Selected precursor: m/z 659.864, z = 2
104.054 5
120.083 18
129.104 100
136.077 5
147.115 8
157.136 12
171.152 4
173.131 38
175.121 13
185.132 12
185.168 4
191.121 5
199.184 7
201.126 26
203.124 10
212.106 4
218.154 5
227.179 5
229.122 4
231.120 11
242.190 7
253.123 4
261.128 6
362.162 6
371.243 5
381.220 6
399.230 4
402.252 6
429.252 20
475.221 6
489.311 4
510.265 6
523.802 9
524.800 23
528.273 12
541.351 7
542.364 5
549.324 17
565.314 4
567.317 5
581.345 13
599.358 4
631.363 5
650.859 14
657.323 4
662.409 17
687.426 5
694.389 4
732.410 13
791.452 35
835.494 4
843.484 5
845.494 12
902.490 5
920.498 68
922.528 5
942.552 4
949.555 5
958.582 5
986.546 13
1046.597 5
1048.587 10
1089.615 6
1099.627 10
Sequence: (fo)-ELKEELFNLR (80%)
Neutral mass: 1317.713 Da
Fragment assignments:
imm(F)	120.08
y1	175.12
b2-H2O	253.12
b3-H2O	381.22
b3	399.23
y3	402.25
b4-H2O	510.27
y8++	524.80
b4	528.27
y4	549.32
y9++	581.35
precursor-H2O++	650.86
b5	657.32
y5	662.41
y6	791.45
y7-H2O	902.49
y7	920.50
y8	1048.59

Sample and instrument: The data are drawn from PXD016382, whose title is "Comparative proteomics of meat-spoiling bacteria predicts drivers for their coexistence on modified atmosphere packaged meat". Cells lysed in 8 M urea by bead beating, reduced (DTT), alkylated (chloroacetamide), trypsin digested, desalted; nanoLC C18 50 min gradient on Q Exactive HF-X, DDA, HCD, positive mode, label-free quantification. Conditions of this sample: material: bacterial cells; medium: meat simulation medium; time: exponential growth phase. Proteolysis: trypsin. Which instrument and fragmentation? Q Exactive HF-X and HCD.